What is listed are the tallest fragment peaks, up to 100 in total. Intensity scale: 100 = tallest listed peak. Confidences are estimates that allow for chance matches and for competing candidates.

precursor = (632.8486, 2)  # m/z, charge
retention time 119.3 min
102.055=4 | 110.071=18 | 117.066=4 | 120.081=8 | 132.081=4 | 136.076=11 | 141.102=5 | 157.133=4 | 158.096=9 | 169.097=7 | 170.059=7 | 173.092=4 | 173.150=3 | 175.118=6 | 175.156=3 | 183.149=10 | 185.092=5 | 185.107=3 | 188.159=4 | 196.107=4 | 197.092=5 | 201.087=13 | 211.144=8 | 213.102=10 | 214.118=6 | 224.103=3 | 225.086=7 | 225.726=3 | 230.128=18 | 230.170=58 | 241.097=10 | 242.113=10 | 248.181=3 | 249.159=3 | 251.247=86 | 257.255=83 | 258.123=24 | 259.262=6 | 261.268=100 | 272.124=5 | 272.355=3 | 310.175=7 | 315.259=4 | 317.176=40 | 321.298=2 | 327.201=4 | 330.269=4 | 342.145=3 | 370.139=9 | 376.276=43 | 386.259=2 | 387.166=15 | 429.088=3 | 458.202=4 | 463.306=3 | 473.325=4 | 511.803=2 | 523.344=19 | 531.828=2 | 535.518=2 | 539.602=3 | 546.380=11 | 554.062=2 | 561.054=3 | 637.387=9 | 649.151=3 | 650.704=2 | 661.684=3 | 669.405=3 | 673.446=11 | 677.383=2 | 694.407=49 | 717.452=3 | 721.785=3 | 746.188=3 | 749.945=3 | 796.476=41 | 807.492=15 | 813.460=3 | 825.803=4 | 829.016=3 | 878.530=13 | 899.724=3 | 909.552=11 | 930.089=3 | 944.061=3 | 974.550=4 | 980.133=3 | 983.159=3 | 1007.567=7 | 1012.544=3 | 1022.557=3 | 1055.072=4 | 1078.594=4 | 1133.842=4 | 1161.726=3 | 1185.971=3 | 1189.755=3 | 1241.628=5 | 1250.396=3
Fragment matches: y1+ = 376.276, y2+ = 523.344, y3+ = 637.387, y4+ = 694.407, y5+ = 807.492, y6+ = 878.530, y7+ = 1007.567, b2+ = 258.123, b3+ = 387.166, b4+ = 458.202, y4-NH3+ = 677.383, a2+ = 230.128, internal AEA = 272.124, immonium E = 102.055, immonium F = 120.081, tag ion = 230.170
Possible identities:
* WAEAIGNFK(+229.16) [firm, 99%]
Share of listed intensity explained: 29% | Protein match: Dynein heavy chain, axonemal (MGAL_10B063050, A0A8B6DPS1) | Position in protein: 3338-3346 | Taxon: Mytilus galloprovincialis | Observed mass: 1263.683 Da

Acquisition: The sample derives from Mytilus galloprovincialis. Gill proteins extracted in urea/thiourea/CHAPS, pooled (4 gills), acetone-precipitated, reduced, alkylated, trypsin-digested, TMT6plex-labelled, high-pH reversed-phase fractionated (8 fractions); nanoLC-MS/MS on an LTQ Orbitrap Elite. Recorded for this sample: run type: fraction series; material: gills; mixed conditions: control, solvent control (acetone) and TDCPP 10 µg/L at 7 and 28 days; extract: high pH reversed-phase peptide fraction; fraction: fraction 5. Proteins were cut into peptides with trypsin. Which instrument? LTQ Orbitrap Elite.